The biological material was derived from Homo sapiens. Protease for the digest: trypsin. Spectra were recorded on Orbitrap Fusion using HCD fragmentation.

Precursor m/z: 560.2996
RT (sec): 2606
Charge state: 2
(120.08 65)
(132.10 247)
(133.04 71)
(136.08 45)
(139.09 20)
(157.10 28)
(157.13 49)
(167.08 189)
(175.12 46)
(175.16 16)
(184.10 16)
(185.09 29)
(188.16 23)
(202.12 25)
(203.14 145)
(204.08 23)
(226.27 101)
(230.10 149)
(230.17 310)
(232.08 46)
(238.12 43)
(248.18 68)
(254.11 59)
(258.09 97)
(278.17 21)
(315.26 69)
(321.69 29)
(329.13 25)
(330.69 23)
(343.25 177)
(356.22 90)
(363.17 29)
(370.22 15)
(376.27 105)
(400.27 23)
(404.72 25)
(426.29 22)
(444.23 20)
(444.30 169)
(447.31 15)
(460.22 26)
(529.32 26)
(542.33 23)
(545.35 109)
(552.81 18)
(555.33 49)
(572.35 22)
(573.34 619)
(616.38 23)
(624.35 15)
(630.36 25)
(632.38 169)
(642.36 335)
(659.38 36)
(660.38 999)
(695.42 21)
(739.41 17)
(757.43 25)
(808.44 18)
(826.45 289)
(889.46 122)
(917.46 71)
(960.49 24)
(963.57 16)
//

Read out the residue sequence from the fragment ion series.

The neutral mass is 1118.585 Da for the 2+ precursor at m/z 560.2996.

y ladder, starting at 19.018 for water plus a proton, read from the C-terminus:
y1 132.10: +113.08 = L/I
y2 203.14: +71.04 = A
y3 363.17: +160.03 = C(+57.02)
y4 460.22: +97.05 = P
Beyond the last y ion, up to the whole peptide (MH+): 659.37 = residues not identified by this step

The b series is read from the N-terminus and starts from a proton (1.007):
b1 343.25: +342.24 = L/I with the terminal +229.16
b2 444.30: +101.05 = T
b3 573.34: +129.04 = E
b4 660.38: +87.04 = S
b5 757.43: +97.05 = P
b6 917.46: +160.03 = C(+57.02)
Beyond the last b ion, up to the whole peptide (MH+, less water): 184.12 = maybe A + L/I; order not shown

The peptide in the match is [TMT6plex]-LTESPC[Carbamidomethyl]AL, at 1118.584 Da by calculation. The steps do not tell L from I, so the letters chosen there are not shown by the ladders.

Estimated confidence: almost certain
Annotated peaks: 132.10 is y(1), 203.14 is y(2), 363.17 is y(3), 460.22 is y(4), 343.25 is b(1), 444.30 is b(2), 573.34 is b(3), 660.38 is b(4), 757.43 is b(5), 917.46 is b(6), 426.29 is b(2)-H2O, 555.33 is b(3)-H2O, 642.36 is b(4)-H2O, 739.41 is b(5)-H2O, 315.26 is a(1), 545.35 is a(3), 632.38 is a(4), 889.46 is a(6), 157.10 is internal-SP-CO, 167.08 is internal-SP-H2O, 185.09 is internal-SP, 204.08 is internal-C[Carbamidomethyl]A-CO, 230.10 is internal-PC[Carbamidomethyl]-CO, 232.08 is internal-C[Carbamidomethyl]A, 258.09 is internal-PC[Carbamidomethyl], 329.13 is internal-PC[Carbamidomethyl]A, 133.04 is Imm-C(cam), 230.17 is cleaved tag